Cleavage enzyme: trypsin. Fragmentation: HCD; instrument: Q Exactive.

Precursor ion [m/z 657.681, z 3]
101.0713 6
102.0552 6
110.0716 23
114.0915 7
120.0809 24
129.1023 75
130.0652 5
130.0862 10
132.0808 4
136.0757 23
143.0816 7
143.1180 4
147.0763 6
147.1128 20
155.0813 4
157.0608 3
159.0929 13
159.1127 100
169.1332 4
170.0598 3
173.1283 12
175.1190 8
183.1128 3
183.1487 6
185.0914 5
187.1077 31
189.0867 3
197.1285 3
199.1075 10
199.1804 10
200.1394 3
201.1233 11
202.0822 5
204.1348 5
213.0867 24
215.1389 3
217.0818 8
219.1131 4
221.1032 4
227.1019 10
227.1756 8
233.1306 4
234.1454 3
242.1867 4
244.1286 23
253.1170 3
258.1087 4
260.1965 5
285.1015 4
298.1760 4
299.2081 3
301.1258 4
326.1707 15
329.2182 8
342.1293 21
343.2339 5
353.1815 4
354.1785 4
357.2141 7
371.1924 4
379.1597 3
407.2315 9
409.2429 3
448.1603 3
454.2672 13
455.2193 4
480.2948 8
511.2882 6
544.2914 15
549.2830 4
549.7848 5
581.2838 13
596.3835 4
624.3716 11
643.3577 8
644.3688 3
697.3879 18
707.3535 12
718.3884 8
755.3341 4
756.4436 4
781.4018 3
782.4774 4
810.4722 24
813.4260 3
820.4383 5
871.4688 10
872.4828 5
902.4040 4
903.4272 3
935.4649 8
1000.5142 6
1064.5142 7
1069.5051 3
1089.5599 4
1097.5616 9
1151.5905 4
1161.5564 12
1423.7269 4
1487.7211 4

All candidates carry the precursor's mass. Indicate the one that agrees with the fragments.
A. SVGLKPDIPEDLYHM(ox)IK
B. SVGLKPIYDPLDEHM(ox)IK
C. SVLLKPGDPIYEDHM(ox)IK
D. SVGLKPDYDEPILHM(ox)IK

The peptide is SVGLKPDIPEDLYHM(ox)IK (A). Matched b and y ions per candidate: 18 for A, 7 for B, 10 for C and 8 for D.

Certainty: firm
Annotation:
ion	m/z
y1	147.1128
y2	260.1965
y3	407.2315
y4	544.2914
y5	707.3535
y5(2+)	354.1785
y6	820.4383
y7	935.4649
y8	1064.5142
y9	1161.5564
y9(2+)	581.2838
b2	187.1077
b3	244.1286
b4	357.2141
b7	697.3879
b8	810.4722
b9(2+)	454.2672
b11	1151.5905
y1-H2O	129.1023
y1-NH3	130.0862
y2-H2O	242.1867
y3-CH4SO	343.2339
y4-CH4SO	480.2948
y5-CH4SO	643.3577
y6-CH4SO	756.4436
y7-CH4SO	871.4688
y8-CH4SO	1000.5142
y9-CH4SO	1097.5616
y9-CH4SO(2+)	549.2830
a2	159.1127
a4	329.2182
a8	782.4774
int(PD-CO)	185.0914
int(PE-CO)	199.1075
int(PD)	213.0867
int(PE)	227.1019
int(HM(ox))	285.1015
int(GLK)	299.2081
int(PDI)	326.1707
int(PED)	342.1293
int(PEDLYH)	755.3341
imm E	102.0552
imm H	110.0716
imm Y	136.0757
y9-CH4SO(2+) isotope	549.7848